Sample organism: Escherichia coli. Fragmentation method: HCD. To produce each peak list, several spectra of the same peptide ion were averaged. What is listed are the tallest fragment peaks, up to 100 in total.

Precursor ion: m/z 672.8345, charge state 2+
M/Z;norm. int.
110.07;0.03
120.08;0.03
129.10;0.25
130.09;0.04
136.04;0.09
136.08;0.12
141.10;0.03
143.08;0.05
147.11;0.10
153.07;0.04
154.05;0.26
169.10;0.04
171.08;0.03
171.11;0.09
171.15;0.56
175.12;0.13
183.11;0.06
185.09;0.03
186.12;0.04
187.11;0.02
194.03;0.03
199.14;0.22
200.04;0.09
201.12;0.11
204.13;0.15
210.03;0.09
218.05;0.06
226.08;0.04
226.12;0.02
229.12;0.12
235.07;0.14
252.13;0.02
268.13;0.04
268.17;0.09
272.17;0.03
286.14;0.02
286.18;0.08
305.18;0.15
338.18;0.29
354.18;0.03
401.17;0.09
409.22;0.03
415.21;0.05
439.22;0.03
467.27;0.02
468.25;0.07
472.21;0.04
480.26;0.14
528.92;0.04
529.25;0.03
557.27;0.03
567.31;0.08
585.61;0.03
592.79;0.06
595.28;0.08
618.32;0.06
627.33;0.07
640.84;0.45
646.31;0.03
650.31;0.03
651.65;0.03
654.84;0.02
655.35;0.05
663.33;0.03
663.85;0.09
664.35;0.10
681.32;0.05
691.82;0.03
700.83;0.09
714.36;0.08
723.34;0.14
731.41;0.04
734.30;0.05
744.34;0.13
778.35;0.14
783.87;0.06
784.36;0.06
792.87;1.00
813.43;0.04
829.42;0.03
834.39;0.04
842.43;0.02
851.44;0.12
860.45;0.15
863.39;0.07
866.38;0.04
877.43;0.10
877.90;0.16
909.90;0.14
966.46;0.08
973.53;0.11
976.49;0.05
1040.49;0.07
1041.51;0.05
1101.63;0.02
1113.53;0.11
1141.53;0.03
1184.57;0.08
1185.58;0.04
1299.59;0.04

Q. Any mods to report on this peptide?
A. Yes, it bears oxidation on M1.

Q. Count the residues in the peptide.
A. Residues: 11.

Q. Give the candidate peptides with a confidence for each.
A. M[+15.9949]RYPVDVYTGK
Certainty: near certain
Could also be: none found

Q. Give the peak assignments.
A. 129.10 -> y1-H2O; 130.09 -> y1-NH3; 136.08 -> Imm-Y; 147.11 -> y1; 186.12 -> y2-H2O; 187.11 -> y2-NH3; 204.13 -> y2; 305.18 -> y3; 439.22 -> b7^2+; 468.25 -> y4; 567.31 -> y5; 640.84 -> parent-CH4SO^2+; 663.33 -> b5; 714.36 -> b6-CH4SO; 778.35 -> b6; 813.43 -> b7-CH4SO; 860.45 -> y8-H2O; 877.43 -> b7; 976.49 -> b8-CH4SO; 1040.49 -> b8; 1041.51 -> b8 M+1; 1113.53 -> a9; 1141.53 -> b9

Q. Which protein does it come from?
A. Protein YiiM (yiiM, P32157), residues 1 to 11.

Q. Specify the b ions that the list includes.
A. b5, b6, b7, b8 and b9.

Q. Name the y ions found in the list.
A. y1, y2, y3, y4 and y5.

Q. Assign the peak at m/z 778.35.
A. Ion b6 is the peak at m/z 778.35: the first 6 residues (MRYPVD), charge 1+.